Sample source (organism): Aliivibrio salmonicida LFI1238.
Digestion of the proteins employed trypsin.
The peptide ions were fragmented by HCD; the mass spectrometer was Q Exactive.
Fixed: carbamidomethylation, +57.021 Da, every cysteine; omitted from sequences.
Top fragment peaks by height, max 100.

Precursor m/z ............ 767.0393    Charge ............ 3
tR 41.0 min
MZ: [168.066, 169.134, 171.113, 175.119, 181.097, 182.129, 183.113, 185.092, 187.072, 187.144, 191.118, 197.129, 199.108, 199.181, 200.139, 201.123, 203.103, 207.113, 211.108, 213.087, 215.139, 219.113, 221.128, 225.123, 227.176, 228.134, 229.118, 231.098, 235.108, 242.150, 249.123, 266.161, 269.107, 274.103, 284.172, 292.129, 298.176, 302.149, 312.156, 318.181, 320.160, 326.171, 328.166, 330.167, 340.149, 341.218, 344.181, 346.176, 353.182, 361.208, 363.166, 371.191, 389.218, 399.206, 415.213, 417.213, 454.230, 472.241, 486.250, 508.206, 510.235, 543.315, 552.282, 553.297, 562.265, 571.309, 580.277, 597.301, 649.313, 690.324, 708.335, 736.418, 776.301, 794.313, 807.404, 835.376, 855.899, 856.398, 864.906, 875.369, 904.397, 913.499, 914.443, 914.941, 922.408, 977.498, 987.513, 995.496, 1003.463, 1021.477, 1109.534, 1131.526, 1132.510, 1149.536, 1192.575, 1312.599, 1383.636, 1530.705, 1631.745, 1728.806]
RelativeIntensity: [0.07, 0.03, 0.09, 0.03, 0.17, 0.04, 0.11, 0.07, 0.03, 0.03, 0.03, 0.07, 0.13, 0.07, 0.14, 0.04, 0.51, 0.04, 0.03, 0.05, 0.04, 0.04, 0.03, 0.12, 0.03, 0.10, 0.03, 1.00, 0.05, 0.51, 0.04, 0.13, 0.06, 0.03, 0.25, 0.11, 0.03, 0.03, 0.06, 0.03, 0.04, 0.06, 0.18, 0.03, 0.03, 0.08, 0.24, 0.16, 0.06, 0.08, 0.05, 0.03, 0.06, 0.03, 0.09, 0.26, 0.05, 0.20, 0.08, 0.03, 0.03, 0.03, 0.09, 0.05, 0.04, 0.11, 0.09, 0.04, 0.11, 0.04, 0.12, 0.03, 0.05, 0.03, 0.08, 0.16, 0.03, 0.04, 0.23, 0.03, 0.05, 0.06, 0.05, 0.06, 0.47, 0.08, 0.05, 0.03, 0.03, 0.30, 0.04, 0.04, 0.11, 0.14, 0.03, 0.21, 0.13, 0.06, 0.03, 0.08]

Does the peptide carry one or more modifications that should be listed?
Negative.

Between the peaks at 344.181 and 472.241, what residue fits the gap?
For a gap of 128.060, the match is glutamine (Q), with residue mass 128.059.

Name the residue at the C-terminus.
Lysine, symbol K.

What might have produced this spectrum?
#1 TELQVPTFAYQVSGEYAMHK - firm, 99%

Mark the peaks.
y_2 at 284.172, y_3 at 415.213, y_4 at 486.250, y_5 at 649.313, y_7 at 835.376, y_8 at 922.408, y_9 at 1021.477, y_10 at 1149.536, y_11 at 1312.599, y_12 at 1383.636, y_13 at 1530.705, y_14 at 1631.745, y_15 at 1728.806, y_15++ at 864.906, y_16++ at 914.443, b_2 at 231.098, b_3 at 344.181, b_4 at 472.241, b_5 at 571.309, b_9 at 987.513, y_2-H2O at 266.161, y_8-H2O at 904.397, y_9-H2O at 1003.463, y_10-H2O at 1131.526, y_10-NH3 at 1132.510, y_15-H2O++ at 855.899, y_15-NH3++ at 856.398, b_2-H2O at 213.087, b_3-H2O at 326.171, b_4-H2O at 454.230, b_5-H2O at 553.297, a_2 at 203.103, a_5 at 543.315, int(VP-CO) at 169.134, int(PT-CO) at 171.113, int(PT-H2O) at 181.097, int(GE) at 187.072, int(FA-CO) at 191.118, int(VP) at 197.129, int(PT) at 199.108, int(QV-CO) at 200.139, int(AY-CO) at 207.113, int(FA) at 219.113, int(TF-CO) at 221.128, int(QV) at 228.134, int(AY) at 235.108, int(LQ) at 242.150, int(TF) at 249.123, int(MH) at 269.107, int(SGE) at 274.103, int(YQ) at 292.129, int(VPT) at 298.176, int(TFA-H2O) at 302.149, int(TFA) at 320.160, int(PTF-H2O) at 328.166, int(LQV) at 341.218, int(PTF) at 346.176, int(ELQ-H2O) at 353.182, int(AYQ) at 363.166, int(ELQ) at 371.191, int(PTFA) at 417.213, int(FAYQ) at 510.235, int(PTFAY) at 580.277, int(PTFAYQ) at 708.335, y_16++ iso1 at 914.941

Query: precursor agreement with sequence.
A theoretical m/z of 767.0403 puts the error at -1.3 ppm.

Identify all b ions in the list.
b2, b3, b4, b5 and b9.